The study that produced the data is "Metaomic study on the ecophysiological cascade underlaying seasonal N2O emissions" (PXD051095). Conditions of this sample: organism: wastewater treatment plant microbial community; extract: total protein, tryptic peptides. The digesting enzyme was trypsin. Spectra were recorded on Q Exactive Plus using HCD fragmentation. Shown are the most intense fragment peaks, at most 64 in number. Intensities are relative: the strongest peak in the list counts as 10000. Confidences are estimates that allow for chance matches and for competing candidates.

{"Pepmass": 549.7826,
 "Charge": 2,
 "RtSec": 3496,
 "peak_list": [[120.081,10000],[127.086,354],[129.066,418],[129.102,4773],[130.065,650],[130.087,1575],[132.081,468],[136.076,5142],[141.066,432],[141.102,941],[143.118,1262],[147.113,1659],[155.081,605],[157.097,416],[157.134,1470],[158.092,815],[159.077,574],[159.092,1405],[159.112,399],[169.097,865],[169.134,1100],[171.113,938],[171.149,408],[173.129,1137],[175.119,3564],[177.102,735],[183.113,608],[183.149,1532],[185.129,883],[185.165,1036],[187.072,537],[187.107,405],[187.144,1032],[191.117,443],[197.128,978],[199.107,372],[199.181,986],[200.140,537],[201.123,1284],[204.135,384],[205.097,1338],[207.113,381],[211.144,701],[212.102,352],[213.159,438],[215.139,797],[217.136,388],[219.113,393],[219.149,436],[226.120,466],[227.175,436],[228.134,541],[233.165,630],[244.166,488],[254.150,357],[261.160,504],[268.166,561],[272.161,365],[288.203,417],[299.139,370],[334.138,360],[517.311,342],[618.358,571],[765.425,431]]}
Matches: {"FGEFTTAGIR": 0.99}
Modifications: none
Calculated mass: 1097.5506 Da
Intensity explained: 28%
Backbone bonds with an ion: 6 of 9
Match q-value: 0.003
Annotation:
m/z 120.081: imm F
m/z 158.092: y1-NH3+
m/z 175.119: y1+
m/z 177.102: a2+
m/z 205.097: b2+
m/z 288.203: y2+
m/z 334.138: b3+
m/z 517.311: y5+
m/z 618.358: y6+
m/z 765.425: y7+